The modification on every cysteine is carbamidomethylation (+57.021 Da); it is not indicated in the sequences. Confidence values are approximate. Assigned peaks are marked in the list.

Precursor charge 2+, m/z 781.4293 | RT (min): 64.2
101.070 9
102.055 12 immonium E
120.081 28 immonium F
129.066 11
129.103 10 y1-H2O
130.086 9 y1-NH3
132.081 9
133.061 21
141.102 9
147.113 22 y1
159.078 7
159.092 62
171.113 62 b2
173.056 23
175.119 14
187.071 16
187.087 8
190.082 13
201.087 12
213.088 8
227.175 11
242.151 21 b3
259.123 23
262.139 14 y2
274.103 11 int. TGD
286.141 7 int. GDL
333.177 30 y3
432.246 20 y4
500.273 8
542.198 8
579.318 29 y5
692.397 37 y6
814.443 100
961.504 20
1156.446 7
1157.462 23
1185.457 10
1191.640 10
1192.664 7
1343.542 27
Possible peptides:
- LGAETGDLILFVADK | 0.99
Explained intensity: 40%
Bond coverage: 8 of 14
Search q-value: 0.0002
Source protein: Aspartate--tRNA(Asp/Asn) ligase (aspS, S6A155)
Location: 386-400
Measured neutral mass: 1560.844 Da

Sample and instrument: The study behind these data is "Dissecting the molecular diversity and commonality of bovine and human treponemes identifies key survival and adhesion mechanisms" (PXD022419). The sample: organism: Treponema pedis; material: cell pellet. The proteins were cleaved with trypsin. For these measurements the instrument was Q Exactive.